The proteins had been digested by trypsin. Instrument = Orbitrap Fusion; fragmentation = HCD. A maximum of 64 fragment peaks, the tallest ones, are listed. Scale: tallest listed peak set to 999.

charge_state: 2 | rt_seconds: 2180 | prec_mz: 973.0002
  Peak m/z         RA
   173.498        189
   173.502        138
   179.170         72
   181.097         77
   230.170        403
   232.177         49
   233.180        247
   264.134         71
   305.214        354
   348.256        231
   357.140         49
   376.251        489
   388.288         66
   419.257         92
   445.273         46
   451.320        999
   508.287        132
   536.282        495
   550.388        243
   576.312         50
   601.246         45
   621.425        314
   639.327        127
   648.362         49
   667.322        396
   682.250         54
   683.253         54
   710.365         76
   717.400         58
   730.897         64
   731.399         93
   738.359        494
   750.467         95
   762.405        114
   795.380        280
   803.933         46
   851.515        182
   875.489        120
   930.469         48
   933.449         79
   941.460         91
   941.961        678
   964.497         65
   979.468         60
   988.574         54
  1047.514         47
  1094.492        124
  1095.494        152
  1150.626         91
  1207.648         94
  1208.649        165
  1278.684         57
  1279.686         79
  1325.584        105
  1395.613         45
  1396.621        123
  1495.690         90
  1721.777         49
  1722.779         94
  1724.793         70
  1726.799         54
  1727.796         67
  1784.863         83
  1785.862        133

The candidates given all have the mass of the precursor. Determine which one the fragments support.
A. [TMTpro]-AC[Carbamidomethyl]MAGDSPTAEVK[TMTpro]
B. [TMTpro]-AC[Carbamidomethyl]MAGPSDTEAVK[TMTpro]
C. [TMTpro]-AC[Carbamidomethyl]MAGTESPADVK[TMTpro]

B, [TMTpro]-AC[Carbamidomethyl]MAGPSDTEAVK[TMTpro]. Looking at matched b and y ions, we get 14 for A, 16 for B and 11 for C.

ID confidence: 0.99
Peak labels:
ion	m/z
y1	451.32
b2	536.28
b4	738.36
b1	376.25
b3	667.32
intact tag	305.21
y3	621.43
b5	795.38
y2	550.39
a1	348.26
y5	851.52
b8 iso1	1095.49
a2	508.29
a3	639.33
b8	1094.49
y4	750.47
y9	1207.65
y8	1150.63
y10 iso1	1279.69
a4	710.37
precursor-NH3²⁺	964.50
b7	979.47
y10	1278.68
int. GPSD	357.14
int. PSDTEA	601.25
b11	1395.61